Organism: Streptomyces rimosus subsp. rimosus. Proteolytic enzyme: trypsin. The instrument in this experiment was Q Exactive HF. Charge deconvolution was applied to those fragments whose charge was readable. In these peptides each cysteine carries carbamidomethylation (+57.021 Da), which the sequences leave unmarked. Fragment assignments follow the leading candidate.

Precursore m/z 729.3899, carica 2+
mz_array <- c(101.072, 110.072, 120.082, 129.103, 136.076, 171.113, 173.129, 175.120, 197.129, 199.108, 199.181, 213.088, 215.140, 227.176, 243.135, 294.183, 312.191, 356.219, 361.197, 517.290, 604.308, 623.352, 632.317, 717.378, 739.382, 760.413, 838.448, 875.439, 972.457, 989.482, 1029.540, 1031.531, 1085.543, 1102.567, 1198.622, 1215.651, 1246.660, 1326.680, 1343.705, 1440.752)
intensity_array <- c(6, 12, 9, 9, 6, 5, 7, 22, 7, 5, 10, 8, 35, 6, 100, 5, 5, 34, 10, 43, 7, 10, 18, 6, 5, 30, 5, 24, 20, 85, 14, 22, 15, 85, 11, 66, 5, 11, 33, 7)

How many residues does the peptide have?
Length: 12 residues.

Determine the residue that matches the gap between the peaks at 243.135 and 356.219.
Gap of 113.084 observed, consistent with residue mass 113.084 for leucine or isoleucine (L/I).

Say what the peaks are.
175.12 (y1 +R), 361.20 (y2 +W), 517.29 (y4 +GV), 632.32 (y5 +D), 760.41 (y6 +K), 875.44 (y7 +D), 989.48 (y8 +N), 1102.57 (y9 +L), 1215.65 (y10 +I), 243.14 (b2 +LE), 356.22 (b3 +I), 972.46 (y8-NH3), 1085.54 (y9-NH3), 1198.62 (y10-NH3), 1326.68 (y11-H2O), 215.14 (a2), 199.18 (internal-IL-CO), 227.18 (internal-IL)

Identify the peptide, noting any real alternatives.
LEILNDKDGVWR (99%)

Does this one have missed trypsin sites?
1: after K7.

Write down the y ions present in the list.
y1, y2, y4, y5, y6, y7, y8, y9 and y10.

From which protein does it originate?
Succinate dehydrogenase iron-sulfur subunit (sdhB, A0ABY3YZP7), residues 213 to 224.